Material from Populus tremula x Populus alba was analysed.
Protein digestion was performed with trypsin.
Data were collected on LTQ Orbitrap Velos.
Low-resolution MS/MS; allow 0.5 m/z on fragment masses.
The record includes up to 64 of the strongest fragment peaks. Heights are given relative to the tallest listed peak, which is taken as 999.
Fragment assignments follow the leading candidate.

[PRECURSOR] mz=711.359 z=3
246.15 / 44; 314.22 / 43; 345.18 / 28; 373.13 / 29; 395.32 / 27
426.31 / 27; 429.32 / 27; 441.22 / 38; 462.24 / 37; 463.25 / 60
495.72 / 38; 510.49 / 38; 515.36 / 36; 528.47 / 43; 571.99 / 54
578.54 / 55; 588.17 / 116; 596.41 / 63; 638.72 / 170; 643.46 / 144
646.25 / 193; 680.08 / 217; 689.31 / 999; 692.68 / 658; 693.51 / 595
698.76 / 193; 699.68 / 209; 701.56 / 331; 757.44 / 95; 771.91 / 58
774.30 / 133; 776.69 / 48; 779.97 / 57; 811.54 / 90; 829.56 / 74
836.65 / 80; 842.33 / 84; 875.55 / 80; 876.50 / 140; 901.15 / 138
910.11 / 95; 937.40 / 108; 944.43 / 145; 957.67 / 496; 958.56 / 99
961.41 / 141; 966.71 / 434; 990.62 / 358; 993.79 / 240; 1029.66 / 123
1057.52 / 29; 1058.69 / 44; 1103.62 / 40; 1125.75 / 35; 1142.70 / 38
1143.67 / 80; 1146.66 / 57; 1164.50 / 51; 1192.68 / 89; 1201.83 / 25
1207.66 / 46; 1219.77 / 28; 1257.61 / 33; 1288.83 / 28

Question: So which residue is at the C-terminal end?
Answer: It is lysine (K).

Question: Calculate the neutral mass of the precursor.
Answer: 2131.055 Da = 3 × (m/z − 1.00728).

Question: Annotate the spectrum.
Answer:
y18-H2O^2: 957.67
y18^2: 966.71
y9: 990.62
y13^2: 701.56
b19^2: 993.79
b13^2: 680.08
y6: 646.25
b18^2: 944.43
y12-H2O^2: 643.46
y17-H2O^2: 901.15
y7: 774.30
b10: 1029.66
y11^2: 588.17
y7-NH3: 757.44
y17^2: 910.11
b8-H2O: 811.54
y16-H2O^2: 836.65
y8: 875.55
b8: 829.56
b11^2: 571.99
y2: 246.15
b3: 314.22
y10: 1103.62
b11: 1142.70
b10^2: 515.36
b12: 1257.61

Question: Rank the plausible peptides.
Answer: SIIEETGVEAIDTQDDGIVK 99%